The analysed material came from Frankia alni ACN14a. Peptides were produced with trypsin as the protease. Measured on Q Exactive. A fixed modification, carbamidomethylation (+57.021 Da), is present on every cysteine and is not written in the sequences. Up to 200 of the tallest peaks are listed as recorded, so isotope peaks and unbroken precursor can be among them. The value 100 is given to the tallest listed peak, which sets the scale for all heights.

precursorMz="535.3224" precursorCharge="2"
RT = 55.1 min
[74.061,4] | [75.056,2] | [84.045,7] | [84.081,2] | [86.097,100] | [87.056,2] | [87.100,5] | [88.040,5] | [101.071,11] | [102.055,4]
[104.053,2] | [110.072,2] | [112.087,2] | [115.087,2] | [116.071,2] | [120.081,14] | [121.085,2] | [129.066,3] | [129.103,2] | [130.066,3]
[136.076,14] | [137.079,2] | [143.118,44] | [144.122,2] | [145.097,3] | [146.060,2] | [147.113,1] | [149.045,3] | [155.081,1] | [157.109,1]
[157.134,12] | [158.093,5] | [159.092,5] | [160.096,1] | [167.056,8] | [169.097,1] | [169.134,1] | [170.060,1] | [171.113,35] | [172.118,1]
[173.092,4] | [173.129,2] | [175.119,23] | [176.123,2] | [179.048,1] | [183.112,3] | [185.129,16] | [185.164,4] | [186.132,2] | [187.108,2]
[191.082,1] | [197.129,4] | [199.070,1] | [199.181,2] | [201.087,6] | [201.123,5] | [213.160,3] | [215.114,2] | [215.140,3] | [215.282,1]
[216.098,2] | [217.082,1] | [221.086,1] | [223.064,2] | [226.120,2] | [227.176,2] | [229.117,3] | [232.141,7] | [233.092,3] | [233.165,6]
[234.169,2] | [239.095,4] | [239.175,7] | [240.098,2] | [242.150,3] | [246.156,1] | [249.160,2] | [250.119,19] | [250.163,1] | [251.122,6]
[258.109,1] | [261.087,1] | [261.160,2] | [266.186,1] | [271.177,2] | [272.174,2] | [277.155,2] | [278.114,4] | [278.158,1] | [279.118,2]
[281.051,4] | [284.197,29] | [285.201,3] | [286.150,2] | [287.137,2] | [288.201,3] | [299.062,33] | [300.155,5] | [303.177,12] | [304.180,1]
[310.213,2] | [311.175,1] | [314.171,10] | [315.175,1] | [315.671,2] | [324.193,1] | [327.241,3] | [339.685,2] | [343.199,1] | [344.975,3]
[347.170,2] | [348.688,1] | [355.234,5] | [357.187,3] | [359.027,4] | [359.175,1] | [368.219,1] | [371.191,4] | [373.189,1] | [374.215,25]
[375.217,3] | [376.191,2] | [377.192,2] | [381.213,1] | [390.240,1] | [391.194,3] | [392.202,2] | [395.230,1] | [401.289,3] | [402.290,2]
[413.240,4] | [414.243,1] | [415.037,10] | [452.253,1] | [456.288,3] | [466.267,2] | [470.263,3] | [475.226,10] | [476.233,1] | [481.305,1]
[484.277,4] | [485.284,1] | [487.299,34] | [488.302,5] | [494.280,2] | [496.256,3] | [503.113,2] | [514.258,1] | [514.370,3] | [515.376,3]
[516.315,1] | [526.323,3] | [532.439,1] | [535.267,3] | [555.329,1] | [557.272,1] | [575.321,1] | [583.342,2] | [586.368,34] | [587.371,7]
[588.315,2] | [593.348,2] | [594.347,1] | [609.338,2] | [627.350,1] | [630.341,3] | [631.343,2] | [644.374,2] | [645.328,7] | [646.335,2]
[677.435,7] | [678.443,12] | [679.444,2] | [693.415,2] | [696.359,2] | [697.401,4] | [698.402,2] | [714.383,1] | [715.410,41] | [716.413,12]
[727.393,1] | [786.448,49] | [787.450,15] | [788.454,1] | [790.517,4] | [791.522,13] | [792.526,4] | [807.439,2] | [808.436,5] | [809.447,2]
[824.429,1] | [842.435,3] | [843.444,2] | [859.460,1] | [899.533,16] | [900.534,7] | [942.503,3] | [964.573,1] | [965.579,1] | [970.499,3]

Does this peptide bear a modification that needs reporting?
Negative.

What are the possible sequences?
#1 GILAEVLAAGR	99%

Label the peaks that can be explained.
84.045 E-H2O immonium; 86.097 L/I immonium; 87.100 L/I immonium iso1; 101.071 int(AG-CO); 102.055 E immonium; 112.087 R-NH3 immonium; 129.066 int(AG); 143.118 a2; 144.122 a2 iso1; 157.109 y1-H2O; 157.134 int(LA-CO); 158.093 y1-NH3; 171.113 b2; 172.118 b2 iso1; 173.092 int(AE-CO); 175.119 y1; 176.123 y1 iso1; 185.129 int(LA); 185.164 int(VL-CO); 186.132 int(LA) iso1; 199.181 int(IL-CO); 201.087 int(AE); 201.123 int(EV-CO); 213.160 int(VL); 215.114 y2-NH3; 227.176 int(IL); 229.117 int(EV); 232.141 y2; 266.186 b3-H2O; 284.197 b3; 285.201 b3 iso1; 286.150 y3-NH3; 300.155 int(AEV); 303.177 y3; 304.180 y3 iso1; 314.171 int(LAE); 315.175 int(LAE) iso1; 327.241 a4; 355.234 b4; 357.187 y4-NH3; 374.215 y4; 375.217 y4 iso1; 413.240 int(LAEV); 414.243 int(LAEV) iso1; 466.267 b5-H2O; 484.277 b5; 485.284 b5 iso1; 487.299 y5; 488.302 y5 iso1; 583.342 b6; 586.368 y6; 587.371 y6 iso1; 697.401 y7-H2O; 698.402 y7-H2O iso1; 715.410 y7; 716.413 y7 iso1; 786.448 y8; 787.450 y8 iso1; 788.454 y8 iso2; 899.533 y9; 900.534 y9 iso1

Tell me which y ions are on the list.
y1, y2, y3, y4, y5, y6, y7, y8 and y9.

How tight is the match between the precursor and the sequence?
Expected m/z 535.3218; deviation +1.0 ppm.

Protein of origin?
TetR family transcriptional regulatory protein (FRAAL3563, Q0RJV4), residues 138 to 148.